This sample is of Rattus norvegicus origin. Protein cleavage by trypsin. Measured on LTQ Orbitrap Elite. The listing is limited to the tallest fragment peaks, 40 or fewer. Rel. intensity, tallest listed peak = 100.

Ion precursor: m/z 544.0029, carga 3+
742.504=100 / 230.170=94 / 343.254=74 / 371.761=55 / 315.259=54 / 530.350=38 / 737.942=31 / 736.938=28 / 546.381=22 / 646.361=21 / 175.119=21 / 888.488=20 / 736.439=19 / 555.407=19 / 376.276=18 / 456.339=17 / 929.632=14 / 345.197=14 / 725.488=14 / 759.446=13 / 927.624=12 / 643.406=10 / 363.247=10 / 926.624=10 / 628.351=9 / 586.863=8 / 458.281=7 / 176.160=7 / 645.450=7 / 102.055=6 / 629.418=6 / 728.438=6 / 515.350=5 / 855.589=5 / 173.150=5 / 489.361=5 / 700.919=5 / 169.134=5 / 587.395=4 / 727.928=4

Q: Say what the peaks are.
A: 175.119: y1 +R | 371.761: y4^2 +PLK[+229.1629] | 586.863: y8^2 | 643.406: y9^2 +I | 345.197: b1 +[+229.1629]-D | 458.281: b2 +I | 646.361: b4 +ST | 759.446: b5 +L | 888.488: b6 +E | 515.350: y2-NH3 | 725.488: y4-NH3 | 363.247: y4-NH3^2 | 628.351: b4-H2O | 102.055: immonium E | 230.170: whole tag

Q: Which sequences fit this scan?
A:
- [+229.1629]-DISTLEPLK[+229.1629]R (99%)

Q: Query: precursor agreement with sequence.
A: The deviation from the calculated m/z of 544.0028 is +0.1 ppm.